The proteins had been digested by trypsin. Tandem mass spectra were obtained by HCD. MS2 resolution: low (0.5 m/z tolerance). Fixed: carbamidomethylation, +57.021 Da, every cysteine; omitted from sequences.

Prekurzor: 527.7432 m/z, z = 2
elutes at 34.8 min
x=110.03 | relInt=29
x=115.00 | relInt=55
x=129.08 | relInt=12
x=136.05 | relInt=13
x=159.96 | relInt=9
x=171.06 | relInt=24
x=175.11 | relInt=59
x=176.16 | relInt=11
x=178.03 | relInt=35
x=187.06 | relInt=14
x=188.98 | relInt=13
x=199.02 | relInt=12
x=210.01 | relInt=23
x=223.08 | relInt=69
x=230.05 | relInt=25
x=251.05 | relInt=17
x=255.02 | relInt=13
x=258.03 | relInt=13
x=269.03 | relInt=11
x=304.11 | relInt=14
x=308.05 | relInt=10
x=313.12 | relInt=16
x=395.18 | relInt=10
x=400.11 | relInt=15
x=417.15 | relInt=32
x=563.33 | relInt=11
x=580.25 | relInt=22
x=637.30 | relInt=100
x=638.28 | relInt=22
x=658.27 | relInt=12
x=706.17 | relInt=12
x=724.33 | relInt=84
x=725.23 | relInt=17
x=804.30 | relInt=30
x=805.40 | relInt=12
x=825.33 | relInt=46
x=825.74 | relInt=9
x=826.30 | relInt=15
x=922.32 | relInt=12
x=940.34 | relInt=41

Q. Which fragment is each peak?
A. 115.00 (b1), 136.05 (imm(Y)), 175.11 (y1), 230.05 (b2), 304.11 (y2), 313.12 (b3-18), 400.11 (b4-18), 417.15 (y3), 580.25 (y4), 637.30 (y5), 724.33 (y6), 725.23 (y6 M+1), 825.33 (y7), 940.34 (y8)

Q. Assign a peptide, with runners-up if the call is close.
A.
#1 (carb)-ADTSGYLER (prob. 0.90)